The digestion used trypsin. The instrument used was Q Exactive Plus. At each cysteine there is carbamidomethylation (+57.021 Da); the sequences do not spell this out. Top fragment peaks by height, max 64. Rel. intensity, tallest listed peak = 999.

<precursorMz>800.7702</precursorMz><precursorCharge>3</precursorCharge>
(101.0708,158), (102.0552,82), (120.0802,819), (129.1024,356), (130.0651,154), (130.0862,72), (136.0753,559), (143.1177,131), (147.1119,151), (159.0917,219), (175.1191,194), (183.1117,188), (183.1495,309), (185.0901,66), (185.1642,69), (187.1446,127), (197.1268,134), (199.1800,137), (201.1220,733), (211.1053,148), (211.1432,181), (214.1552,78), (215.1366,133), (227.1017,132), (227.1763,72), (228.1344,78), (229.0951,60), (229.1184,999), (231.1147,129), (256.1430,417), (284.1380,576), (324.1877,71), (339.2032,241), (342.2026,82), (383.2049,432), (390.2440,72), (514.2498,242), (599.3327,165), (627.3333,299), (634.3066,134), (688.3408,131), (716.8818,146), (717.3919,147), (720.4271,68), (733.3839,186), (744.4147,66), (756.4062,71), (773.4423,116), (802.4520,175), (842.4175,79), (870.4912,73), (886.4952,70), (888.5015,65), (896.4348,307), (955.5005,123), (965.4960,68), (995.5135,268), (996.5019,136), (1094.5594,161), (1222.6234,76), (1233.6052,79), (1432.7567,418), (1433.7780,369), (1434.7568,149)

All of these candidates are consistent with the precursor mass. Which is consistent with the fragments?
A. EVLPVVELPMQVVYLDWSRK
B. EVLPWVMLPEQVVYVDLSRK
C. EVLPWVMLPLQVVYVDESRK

Candidate C.

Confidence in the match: confident
Fragment ions:
* 101.0708 = immonium Q
* 102.0552 = a1
* 129.1024 = y1-H2O
* 130.0862 = y1-NH3
* 136.0753 = immonium Y
* 147.1119 = y1
* 159.0917 = immonium W
* 201.1220 = a2
* 211.1053 = b2-H2O
* 229.1184 = b2
* 324.1877 = b3-H2O
* 339.2032 = internal-PLQ
* 342.2026 = b3
* 383.2049 = internal-PWV
* 390.2440 = y3
* 627.3333 = internal-PWVML
* 634.3066 = y5
* 716.8818 = y12++
* 733.3839 = y6
* 773.4423 = y13++
* 888.5015 = y15++
* 896.4348 = y7
* 995.5135 = y8
* 1222.6234 = y10
* 1432.7567 = y12